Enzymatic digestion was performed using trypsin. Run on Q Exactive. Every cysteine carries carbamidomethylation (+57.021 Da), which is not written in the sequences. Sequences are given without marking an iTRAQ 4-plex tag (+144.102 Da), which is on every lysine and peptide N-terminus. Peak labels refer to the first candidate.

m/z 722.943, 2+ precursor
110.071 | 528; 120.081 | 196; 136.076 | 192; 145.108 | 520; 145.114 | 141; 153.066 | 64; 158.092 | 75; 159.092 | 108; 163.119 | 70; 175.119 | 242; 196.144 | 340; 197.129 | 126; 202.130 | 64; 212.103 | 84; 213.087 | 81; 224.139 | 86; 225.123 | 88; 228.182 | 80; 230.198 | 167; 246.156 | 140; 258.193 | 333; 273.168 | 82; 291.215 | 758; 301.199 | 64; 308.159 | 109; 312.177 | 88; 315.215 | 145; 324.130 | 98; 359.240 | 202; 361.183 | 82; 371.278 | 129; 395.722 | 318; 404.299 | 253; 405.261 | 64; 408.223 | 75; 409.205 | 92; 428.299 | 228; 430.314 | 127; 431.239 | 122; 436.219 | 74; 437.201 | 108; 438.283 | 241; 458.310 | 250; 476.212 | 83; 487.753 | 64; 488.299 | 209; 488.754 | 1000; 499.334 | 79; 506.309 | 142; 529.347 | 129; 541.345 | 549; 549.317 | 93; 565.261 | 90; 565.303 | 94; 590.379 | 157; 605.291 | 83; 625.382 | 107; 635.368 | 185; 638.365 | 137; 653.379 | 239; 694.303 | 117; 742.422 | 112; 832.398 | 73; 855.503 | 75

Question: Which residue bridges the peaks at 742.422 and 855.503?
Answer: The interval measures 113.081 and matches leucine or isoleucine (L/I), residue mass 113.084.

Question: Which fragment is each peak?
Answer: tag ion (145.108), immonium W (159.092), a1 (230.198), b1 (258.193), y1 (291.215), b2 (371.278), y2 (404.299), b3 (499.334), y3 (590.379), b5 (742.422), b6 (855.503)

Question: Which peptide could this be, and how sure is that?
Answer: IIQENLWLK (99%)

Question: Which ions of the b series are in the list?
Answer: b1, b2, b3, b5 and b6.

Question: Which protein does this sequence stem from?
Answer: Calicin (Ccin, Q8CDE2), residues 301 to 309.

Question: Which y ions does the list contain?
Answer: y1, y2 and y3.